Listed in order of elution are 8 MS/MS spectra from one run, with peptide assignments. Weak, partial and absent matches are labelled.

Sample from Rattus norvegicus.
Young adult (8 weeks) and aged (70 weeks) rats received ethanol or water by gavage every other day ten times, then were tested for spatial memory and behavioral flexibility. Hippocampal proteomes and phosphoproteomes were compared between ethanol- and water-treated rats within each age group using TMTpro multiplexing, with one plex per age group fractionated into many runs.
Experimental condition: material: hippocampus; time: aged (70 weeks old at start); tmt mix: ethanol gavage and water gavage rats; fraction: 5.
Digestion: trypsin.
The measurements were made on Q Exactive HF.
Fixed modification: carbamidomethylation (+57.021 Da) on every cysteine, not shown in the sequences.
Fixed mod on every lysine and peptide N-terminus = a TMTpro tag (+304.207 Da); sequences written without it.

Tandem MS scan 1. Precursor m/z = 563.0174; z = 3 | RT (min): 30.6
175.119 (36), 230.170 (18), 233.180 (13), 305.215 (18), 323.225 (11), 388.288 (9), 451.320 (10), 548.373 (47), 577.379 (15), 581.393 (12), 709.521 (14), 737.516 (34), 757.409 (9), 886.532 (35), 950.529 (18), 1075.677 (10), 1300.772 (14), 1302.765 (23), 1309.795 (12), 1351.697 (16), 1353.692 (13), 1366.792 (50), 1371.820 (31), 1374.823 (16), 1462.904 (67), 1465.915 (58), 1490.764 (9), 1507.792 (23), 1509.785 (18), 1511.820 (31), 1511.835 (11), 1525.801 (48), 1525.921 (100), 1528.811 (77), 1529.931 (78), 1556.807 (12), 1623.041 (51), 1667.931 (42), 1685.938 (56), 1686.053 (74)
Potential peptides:
* KPSM(+15.99)APK, probability 0.90
Explained peaks:
175.119 36 unassigned
230.170 18 unassigned
233.180 13 unassigned
305.215 18 intact tag
323.225 11 unassigned
388.288 9 unassigned
451.320 10 y1
548.373 47 y2
577.379 15 unassigned
581.393 12 unassigned
709.521 14 a1
737.516 34 b1
757.409 9 unassigned
886.532 35 y6-CH4SO
950.529 18 y6
1075.677 10 b5-CH4SO
1300.772 14 unassigned
1302.765 23 unassigned
1309.795 12 unassigned
1351.697 16 unassigned
1353.692 13 unassigned
1366.792 50 unassigned
1371.820 31 unassigned
1374.823 16 unassigned
1462.904 67 unassigned
1465.915 58 unassigned
1490.764 9 unassigned
1507.792 23 unassigned
1509.785 18 unassigned
1511.820 31 unassigned
1511.835 11 unassigned
1525.801 48 unassigned
1525.921 100 unassigned
1528.811 77 unassigned
1529.931 78 unassigned
1556.807 12 unassigned
1623.041 51 unassigned
1667.931 42 unassigned
1685.938 56 unassigned
1686.053 74 unassigned

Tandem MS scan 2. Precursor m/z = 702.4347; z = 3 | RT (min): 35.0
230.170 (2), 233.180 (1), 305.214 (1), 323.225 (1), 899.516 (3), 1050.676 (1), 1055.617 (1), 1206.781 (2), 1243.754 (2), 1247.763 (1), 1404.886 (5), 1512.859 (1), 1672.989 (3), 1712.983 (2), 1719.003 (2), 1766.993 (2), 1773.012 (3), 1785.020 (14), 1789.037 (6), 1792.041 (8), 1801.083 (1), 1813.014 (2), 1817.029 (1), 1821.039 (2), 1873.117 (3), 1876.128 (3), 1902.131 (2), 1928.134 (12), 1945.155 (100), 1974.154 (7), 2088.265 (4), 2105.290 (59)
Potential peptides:
* KALERPYTSK, probability 0.60
Explained peaks:
230.170 2 unassigned
233.180 1 unassigned
305.214 1 intact tag
323.225 1 unassigned
899.516 3 y5
1050.676 1 b4
1055.617 1 y6
1206.781 2 b5
1243.754 2 unassigned
1247.763 1 unassigned
1404.886 5 unassigned
1512.859 1 unassigned
1672.989 3 unassigned
1712.983 2 unassigned
1719.003 2 unassigned
1766.993 2 unassigned
1773.012 3 unassigned
1785.020 14 unassigned
1789.037 6 unassigned
1792.041 8 unassigned
1801.083 1 unassigned
1813.014 2 unassigned
1817.029 1 unassigned
1821.039 2 unassigned
1873.117 3 unassigned
1876.128 3 unassigned
1902.131 2 unassigned
1928.134 12 unassigned
1945.155 100 unassigned
1974.154 7 unassigned
2088.265 4 unassigned
2105.290 59 precursor

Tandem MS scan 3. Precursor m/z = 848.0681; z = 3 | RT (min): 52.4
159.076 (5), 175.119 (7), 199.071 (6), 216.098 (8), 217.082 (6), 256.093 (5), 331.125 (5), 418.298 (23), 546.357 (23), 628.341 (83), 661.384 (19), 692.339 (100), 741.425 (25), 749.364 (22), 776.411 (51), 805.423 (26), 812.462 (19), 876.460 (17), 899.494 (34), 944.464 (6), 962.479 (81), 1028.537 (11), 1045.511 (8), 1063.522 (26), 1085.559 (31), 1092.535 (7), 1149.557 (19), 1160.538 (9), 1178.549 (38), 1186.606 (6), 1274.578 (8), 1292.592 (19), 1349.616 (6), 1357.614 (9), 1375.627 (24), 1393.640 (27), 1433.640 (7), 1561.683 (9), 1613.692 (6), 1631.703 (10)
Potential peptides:
* LQDDADTDNTGESALPTM(+15.99)TAR, probability 0.99
Explained peaks:
159.076 5 internal-TG
175.119 7 y1
199.071 6 internal-DT-H2O
216.098 8 internal-NT
217.082 6 internal-DT
256.093 5 unassigned
331.125 5 internal-TDN
418.298 23 b1
546.357 23 b2
628.341 83 y6-CH4SO
661.384 19 b3
692.339 100 y6
741.425 25 y7-CH4SO
749.364 22 unassigned
776.411 51 b4
805.423 26 y7
812.462 19 y8-CH4SO
876.460 17 y8
899.494 34 y9-CH4SO
944.464 6 b6-H2O
962.479 81 b6
1028.537 11 y10-CH4SO
1045.511 8 b7-H2O
1063.522 26 b7
1085.559 31 y11-CH4SO
1092.535 7 y10
1149.557 19 y11
1160.538 9 b8-H2O
1178.549 38 b8
1186.606 6 y12-CH4SO
1274.578 8 b9-H2O
1292.592 19 b9
1349.616 6 unassigned
1357.614 9 unassigned
1375.627 24 b10-H2O
1393.640 27 b10
1433.640 7 b11-NH3
1561.683 9 b12-H2O
1613.692 6 unassigned
1631.703 10 unassigned

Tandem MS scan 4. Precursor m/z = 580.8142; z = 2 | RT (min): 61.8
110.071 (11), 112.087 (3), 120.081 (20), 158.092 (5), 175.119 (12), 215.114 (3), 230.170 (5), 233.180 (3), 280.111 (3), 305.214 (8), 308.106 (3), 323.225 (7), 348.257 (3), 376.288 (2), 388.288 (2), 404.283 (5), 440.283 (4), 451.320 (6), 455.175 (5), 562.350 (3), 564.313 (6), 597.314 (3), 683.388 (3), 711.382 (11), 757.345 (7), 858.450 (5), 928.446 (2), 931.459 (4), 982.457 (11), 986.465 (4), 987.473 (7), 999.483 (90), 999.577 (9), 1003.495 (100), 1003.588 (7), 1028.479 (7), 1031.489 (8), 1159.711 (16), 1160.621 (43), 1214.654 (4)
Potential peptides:
* VCFFAGR, probability 0.99
Explained peaks:
110.071 11 unassigned
112.087 3 Imm-R-NH3
120.081 20 Imm-F
158.092 5 y1-NH3
175.119 12 y1
215.114 3 y2-NH3
230.170 5 unassigned
233.180 3 unassigned
280.111 3 unassigned
305.214 8 intact tag
308.106 3 unassigned
323.225 7 unassigned
348.257 3 unassigned
376.288 2 a1
388.288 2 unassigned
404.283 5 b1
440.283 4 unassigned
451.320 6 unassigned
455.175 5 unassigned
562.350 3 unassigned
564.313 6 b2
597.314 3 y5
683.388 3 a3
711.382 11 b3
757.345 7 y6
858.450 5 b4
928.446 2 unassigned
931.459 4 unassigned
982.457 11 unassigned
986.465 4 unassigned
987.473 7 unassigned
999.483 90 unassigned
999.577 9 unassigned
1003.495 100 unassigned
1003.588 7 unassigned
1028.479 7 unassigned
1031.489 8 unassigned
1159.711 16 unassigned
1160.621 43 precursor
1214.654 4 unassigned

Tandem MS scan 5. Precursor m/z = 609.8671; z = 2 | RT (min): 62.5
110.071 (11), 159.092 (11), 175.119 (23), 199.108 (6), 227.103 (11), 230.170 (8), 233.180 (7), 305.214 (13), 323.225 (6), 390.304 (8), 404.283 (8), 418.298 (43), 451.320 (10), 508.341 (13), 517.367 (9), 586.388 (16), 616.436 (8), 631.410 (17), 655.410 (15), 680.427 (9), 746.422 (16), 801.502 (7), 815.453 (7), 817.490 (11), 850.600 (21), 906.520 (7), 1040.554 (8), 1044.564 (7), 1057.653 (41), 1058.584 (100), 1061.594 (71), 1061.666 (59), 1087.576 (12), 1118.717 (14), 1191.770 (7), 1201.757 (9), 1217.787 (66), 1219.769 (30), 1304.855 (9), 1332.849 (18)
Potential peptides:
* VINWVQR, probability 0.90
Explained peaks:
110.071 11 unassigned
159.092 11 Imm-W
175.119 23 y1
199.108 6 unassigned
227.103 11 unassigned
230.170 8 unassigned
233.180 7 unassigned
305.214 13 intact tag
323.225 6 unassigned
390.304 8 unassigned
404.283 8 b1
418.298 43 unassigned
451.320 10 unassigned
508.341 13 unassigned
517.367 9 b2
586.388 16 unassigned
616.436 8 unassigned
631.410 17 b3
655.410 15 unassigned
680.427 9 unassigned
746.422 16 unassigned
801.502 7 unassigned
815.453 7 y6
817.490 11 b4
850.600 21 unassigned
906.520 7 unassigned
1040.554 8 unassigned
1044.564 7 unassigned
1057.653 41 unassigned
1058.584 100 unassigned
1061.594 71 unassigned
1061.666 59 unassigned
1087.576 12 unassigned
1118.717 14 unassigned
1191.770 7 unassigned
1201.757 9 unassigned
1217.787 66 unassigned
1219.769 30 unassigned
1304.855 9 unassigned
1332.849 18 unassigned

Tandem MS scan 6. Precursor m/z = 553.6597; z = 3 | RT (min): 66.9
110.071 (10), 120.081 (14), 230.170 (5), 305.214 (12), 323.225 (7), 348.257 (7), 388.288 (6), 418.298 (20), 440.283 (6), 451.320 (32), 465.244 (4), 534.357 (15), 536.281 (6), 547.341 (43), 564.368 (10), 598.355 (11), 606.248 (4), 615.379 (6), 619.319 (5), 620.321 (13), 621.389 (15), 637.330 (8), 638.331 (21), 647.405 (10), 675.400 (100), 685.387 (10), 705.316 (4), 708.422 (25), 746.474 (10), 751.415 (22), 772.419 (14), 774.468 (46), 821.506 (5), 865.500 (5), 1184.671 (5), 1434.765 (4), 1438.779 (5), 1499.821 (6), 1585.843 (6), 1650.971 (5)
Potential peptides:
* LEQVLSSM(+15.99)K, probability 0.99
Explained peaks:
110.071 10 unassigned
120.081 14 unassigned
230.170 5 unassigned
305.214 12 intact tag
323.225 7 unassigned
348.257 7 unassigned
388.288 6 unassigned
418.298 20 b1
440.283 6 unassigned
451.320 32 y1
465.244 4 unassigned
534.357 15 y2-CH4SO
536.281 6 unassigned
547.341 43 b2
564.368 10 unassigned
598.355 11 y2
606.248 4 unassigned
615.379 6 unassigned
619.319 5 unassigned
620.321 13 unassigned
621.389 15 y3-CH4SO
637.330 8 unassigned
638.331 21 unassigned
647.405 10 a3
675.400 100 b3
685.387 10 y3
705.316 4 unassigned
708.422 25 y4-CH4SO
746.474 10 a4
751.415 22 unassigned
772.419 14 y4
774.468 46 b4
821.506 5 y5-CH4SO
865.500 5 unassigned
1184.671 5 unassigned
1434.765 4 unassigned
1438.779 5 unassigned
1499.821 6 unassigned
1585.843 6 unassigned
1650.971 5 unassigned

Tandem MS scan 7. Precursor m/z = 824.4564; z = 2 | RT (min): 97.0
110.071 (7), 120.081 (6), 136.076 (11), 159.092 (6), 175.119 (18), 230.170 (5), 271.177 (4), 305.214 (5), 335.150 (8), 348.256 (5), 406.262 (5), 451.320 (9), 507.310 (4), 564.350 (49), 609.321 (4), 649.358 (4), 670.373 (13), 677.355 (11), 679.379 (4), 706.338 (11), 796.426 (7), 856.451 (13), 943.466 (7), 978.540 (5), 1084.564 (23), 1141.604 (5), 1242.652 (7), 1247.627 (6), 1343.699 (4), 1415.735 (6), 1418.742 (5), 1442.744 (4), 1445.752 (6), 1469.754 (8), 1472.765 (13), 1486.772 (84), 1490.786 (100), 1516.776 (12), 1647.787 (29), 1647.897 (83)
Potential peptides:
* TTYWIDYILR, probability 0.99
Explained peaks:
110.071 7 unassigned
120.081 6 unassigned
136.076 11 Imm-Y
159.092 6 Imm-W
175.119 18 y1
230.170 5 unassigned
271.177 4 y2-NH3
305.214 5 intact tag
335.150 8 unassigned
348.256 5 unassigned
406.262 5 b1
451.320 9 unassigned
507.310 4 b2
564.350 49 y4
609.321 4 unassigned
649.358 4 unassigned
670.373 13 b3
677.355 11 unassigned
679.379 4 y5
706.338 11 unassigned
796.426 7 unassigned
856.451 13 b4
943.466 7 unassigned
978.540 5 y7
1084.564 23 b6
1141.604 5 y8
1242.652 7 y9
1247.627 6 b7
1343.699 4 unassigned
1415.735 6 unassigned
1418.742 5 unassigned
1442.744 4 unassigned
1445.752 6 unassigned
1469.754 8 unassigned
1472.765 13 unassigned
1486.772 84 unassigned
1490.786 100 unassigned
1516.776 12 unassigned
1647.787 29 unassigned
1647.897 83 precursor

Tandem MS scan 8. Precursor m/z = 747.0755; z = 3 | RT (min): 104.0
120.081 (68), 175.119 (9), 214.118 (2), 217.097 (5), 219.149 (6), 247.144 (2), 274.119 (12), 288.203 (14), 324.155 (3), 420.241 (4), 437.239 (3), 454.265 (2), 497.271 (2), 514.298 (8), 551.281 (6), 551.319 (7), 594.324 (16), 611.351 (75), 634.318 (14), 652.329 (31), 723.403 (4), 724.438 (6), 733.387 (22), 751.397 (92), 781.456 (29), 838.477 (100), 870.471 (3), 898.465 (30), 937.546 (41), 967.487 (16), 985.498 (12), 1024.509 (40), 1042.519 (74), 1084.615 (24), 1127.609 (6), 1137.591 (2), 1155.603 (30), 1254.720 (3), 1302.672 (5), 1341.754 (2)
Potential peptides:
* DMTVFSGLFVGGLPPELR, probability 0.99
Explained peaks:
120.081 68 Imm-F
175.119 9 y1
214.118 2 internal-VGG
217.097 5 unassigned
219.149 6 internal-VF-CO
247.144 2 internal-VF
274.119 12 unassigned
288.203 14 y2
324.155 3 internal-PPE
420.241 4 b1
437.239 3 internal-LPPE
454.265 2 unassigned
497.271 2 y4-NH3
514.298 8 y4
551.281 6 b2
551.319 7 unassigned
594.324 16 y5-NH3
611.351 75 y5
634.318 14 b3-H2O
652.329 31 b3
723.403 4 a4
724.438 6 y6
733.387 22 b4-H2O
751.397 92 b4
781.456 29 y7
838.477 100 y8
870.471 3 a5
898.465 30 b5
937.546 41 y9
967.487 16 b6-H2O
985.498 12 b6
1024.509 40 b7-H2O
1042.519 74 b7
1084.615 24 y10
1127.609 6 a8
1137.591 2 b8-H2O
1155.603 30 b8
1254.720 3 y12
1302.672 5 b9
1341.754 2 y13